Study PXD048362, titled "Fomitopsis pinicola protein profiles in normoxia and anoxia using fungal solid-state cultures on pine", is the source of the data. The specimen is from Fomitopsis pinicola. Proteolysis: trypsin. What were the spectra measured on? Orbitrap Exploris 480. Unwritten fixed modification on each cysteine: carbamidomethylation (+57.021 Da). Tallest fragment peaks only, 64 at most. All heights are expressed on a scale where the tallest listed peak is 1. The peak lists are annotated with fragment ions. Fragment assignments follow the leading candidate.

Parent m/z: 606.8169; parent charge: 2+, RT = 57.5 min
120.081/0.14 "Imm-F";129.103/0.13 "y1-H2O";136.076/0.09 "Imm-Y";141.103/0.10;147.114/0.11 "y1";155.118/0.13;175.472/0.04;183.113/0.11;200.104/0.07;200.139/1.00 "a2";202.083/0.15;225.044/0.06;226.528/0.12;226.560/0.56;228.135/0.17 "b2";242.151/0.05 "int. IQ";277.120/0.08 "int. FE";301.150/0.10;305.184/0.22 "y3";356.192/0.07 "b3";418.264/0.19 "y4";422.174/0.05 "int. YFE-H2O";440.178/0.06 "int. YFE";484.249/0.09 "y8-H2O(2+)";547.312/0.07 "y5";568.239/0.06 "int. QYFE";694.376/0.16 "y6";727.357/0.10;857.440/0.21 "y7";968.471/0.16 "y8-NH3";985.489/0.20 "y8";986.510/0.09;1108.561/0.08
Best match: NIQYFEISAK
Conf.: 99%
Error: +0.5 ppm | Bond coverage: 7 of 9 | Measured neutral mass: 1211.619 Da | Residues the ladder does not order: N1-I2, S8-A9